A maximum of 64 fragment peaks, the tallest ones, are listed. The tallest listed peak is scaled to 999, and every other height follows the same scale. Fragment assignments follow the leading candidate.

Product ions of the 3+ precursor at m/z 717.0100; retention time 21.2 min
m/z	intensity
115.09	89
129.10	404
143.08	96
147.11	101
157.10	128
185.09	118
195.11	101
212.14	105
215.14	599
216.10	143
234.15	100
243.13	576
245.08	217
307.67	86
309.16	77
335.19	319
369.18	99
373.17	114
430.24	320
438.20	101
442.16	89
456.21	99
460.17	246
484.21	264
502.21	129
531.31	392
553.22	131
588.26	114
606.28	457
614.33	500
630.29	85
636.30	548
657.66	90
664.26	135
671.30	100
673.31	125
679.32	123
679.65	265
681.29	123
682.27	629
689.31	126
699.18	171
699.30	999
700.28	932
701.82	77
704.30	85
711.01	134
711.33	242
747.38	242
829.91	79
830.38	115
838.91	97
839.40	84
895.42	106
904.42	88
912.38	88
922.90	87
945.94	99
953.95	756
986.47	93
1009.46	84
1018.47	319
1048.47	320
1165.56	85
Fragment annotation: 953.95 -> y17²⁺ | 215.14 -> a2 | 243.13 -> b2 | 636.30 -> y17³⁺ | 129.10 -> y1-H2O | 531.31 -> y5 | 1048.47 -> y10 | 1018.47 -> y18²⁺ | 335.19 -> y3 | 747.38 -> y7 | 711.33 -> p-NH3³⁺ | 711.01 -> p-H2O³⁺ | 830.38 -> y15-NH3²⁺ | 373.17 -> internal KED | 147.11 -> y1 | 234.15 -> y2 | 1009.46 -> y18-H2O²⁺ | 701.82 -> b12²⁺
Plausible peptides:
  IETEQKEDKGEDSEPVTSK: almost certain
Elemental formula: C88H145N23O39 | Precursor error: +0.5 ppm | Protein match: Protein enabled homolog (ENAH, Q8N8S7) | Location: 465-483 | Protein's organism: Homo sapiens | Residues the ladder does not order: T3-K9, G10-D12, S13-E14, P15-V16

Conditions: Species sampled: Homo sapiens. These are HCD spectra.